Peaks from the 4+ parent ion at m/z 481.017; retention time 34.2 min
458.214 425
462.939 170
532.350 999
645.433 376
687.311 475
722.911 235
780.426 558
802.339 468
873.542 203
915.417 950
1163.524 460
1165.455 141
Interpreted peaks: [(532.350, "y5"), (645.433, "y6 +L"), (873.542, "y8 +DL"), (722.911, "y13^2"), (780.426, "y14^2 +D"), (1163.524, "b10")]
Shortlist: {"TFLDARSEQDLLSGIKK": 0.90}
Modifications: none; Cleavages seen: 6 of 16; Measured neutral mass: 1920.039 Da; Residues the ladder does not order: T1-L3, A5-Q9, S13-K17

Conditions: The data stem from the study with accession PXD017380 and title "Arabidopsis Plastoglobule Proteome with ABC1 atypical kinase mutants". The sample was sourced from Arabidopsis thaliana. Recorded for this sample: strain: Col-0; time: 2.5 weeks growth; medium: soil, 16 hour photoperiod. Protein digestion was performed with trypsin. Mass spectrometer used: Q Exactive.